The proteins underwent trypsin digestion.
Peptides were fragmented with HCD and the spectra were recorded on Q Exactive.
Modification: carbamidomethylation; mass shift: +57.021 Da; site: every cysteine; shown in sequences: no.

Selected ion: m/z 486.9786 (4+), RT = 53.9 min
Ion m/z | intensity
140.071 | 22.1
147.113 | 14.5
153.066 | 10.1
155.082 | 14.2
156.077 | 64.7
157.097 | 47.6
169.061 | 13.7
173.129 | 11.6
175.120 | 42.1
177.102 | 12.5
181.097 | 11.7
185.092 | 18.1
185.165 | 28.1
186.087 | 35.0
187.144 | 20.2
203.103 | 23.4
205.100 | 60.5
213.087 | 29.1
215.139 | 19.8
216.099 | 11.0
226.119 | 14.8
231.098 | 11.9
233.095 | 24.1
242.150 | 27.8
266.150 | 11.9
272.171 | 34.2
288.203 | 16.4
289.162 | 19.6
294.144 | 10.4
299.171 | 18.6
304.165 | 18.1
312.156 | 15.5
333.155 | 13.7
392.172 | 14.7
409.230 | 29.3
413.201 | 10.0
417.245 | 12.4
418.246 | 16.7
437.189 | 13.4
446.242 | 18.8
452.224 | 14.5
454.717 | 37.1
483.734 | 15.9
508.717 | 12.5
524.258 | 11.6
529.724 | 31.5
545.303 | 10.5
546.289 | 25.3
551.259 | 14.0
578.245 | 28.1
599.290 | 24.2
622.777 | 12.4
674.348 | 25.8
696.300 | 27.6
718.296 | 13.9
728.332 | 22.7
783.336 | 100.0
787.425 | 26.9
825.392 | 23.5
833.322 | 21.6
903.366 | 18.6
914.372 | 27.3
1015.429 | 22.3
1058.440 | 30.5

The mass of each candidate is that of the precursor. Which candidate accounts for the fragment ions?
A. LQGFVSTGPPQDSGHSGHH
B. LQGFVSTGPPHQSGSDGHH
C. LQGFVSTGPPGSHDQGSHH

Choose A, LQGFVSTGPPQDSGHSGHH.

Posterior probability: 0.99
Peak assignments: {"y1": 156.077, "b2": 242.150, "b3": 299.171, "a4": 418.246, "y4": 437.189, "b4": 446.242, "y10^2": 529.724, "b5": 545.303, "y11^2": 578.245, "y7": 718.296, "y8": 833.322, "y10": 1058.440}